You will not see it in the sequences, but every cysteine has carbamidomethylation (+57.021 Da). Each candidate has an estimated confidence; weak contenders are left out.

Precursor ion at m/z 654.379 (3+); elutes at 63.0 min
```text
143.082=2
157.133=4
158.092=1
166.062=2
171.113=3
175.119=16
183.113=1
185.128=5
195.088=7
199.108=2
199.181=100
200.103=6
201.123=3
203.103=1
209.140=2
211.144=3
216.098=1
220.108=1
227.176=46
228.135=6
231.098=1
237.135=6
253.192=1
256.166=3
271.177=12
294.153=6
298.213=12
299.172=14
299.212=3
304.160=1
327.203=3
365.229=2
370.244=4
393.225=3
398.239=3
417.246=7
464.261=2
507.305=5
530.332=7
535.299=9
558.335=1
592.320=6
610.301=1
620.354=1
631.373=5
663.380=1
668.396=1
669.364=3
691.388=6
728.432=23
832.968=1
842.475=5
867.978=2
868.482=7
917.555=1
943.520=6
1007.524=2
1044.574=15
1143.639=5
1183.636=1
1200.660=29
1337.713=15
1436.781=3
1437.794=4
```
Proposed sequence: LLAAGVVHGVTTNPTILER, confident
PTMs: none
Calculated mass: 1960.1106 Da
Matched intensity: 84%
Backbone bonds with an ion: 15 of 18
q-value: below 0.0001
Stretches of unproven order: A4-V6
Matched peaks:
int AA: 143.08
int LA-CO: 157.13
y1-NH3: 158.09
int PT-CO: 171.11
y1: 175.12
int VT-H2O: 183.11
int LA: 185.13
int HG: 195.09
int PT: 199.11
a2: 199.18
int AAG: 200.10
int VT: 201.12
int TT: 203.10
int VH-CO: 209.14
int TN: 216.10
b2: 227.18
int AGV: 228.14
int VH: 237.14
int LAA: 256.17
b3: 298.21
int AAGV: 299.17
y2: 304.16
int AGVV: 327.20
int GVVH: 393.23
y3: 417.25
y4: 530.33
y11-NH3++: 592.32
y5: 631.37
y12++: 669.36
y6: 728.43
y7: 842.48
y17++: 867.98
b10: 917.56
y8: 943.52
y9: 1044.57
y10: 1143.64
y11-NH3: 1183.64
y11: 1200.66
y12: 1337.71
y13: 1436.78
y13 13C: 1437.79

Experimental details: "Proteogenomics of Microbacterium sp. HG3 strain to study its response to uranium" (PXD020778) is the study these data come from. Taxon: Microbacterium sp. Conditions of this sample: strain: HG3. The proteins underwent trypsin digestion. The mass spectrometer used for acquisition was Q Exactive HF.